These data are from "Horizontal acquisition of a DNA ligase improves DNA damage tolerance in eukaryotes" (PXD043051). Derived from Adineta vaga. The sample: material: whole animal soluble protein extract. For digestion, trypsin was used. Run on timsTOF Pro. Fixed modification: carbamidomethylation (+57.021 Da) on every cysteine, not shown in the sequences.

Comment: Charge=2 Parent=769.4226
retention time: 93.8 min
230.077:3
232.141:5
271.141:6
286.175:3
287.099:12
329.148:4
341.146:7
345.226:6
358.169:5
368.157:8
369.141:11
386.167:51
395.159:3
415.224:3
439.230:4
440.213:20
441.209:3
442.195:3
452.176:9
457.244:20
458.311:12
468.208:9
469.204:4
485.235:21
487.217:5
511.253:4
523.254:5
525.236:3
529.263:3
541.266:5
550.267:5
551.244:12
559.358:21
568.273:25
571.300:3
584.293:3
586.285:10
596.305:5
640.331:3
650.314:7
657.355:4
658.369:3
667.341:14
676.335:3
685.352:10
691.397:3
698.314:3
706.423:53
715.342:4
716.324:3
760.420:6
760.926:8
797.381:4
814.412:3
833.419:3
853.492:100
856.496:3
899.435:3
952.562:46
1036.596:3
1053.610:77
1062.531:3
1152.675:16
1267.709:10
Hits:
- VGNDVTVFFTLLGR, probability 99%
Explained intensity: 79%; Backbone bonds with an ion: 10 of 13; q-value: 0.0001; Source protein: Uncharacterized protein (EDS130_LOCUS17673, A0A814KUC5); Precursor neutral mass: 1536.831 Da; Order not fixed by the main ion series: V1-N3, G13-R14
Peaks accounted for:
y7 853.492
y9 1053.610
y6 706.423
b4 386.167
y8 952.562
b6-H2O 568.273
y5 559.358
b5 485.235
a5 457.244
y10 1152.675
b7-H2O 667.341
y4 458.311
int(GND) 287.099
b4-NH3 369.141
b7 685.352
y11 1267.709
b6 586.285
b5-NH3 468.208
precursor-H2O^2+ isotope 760.926
b4-H2O 368.157
b3 271.141
precursor-H2O^2+ 760.420
y3 345.226
y2 232.141
a4 358.169
a7 657.355
int(NDV) 329.148
b10-H2O 1062.531
y9-NH3 1036.596
int(ND) 230.077
b8-H2O 814.412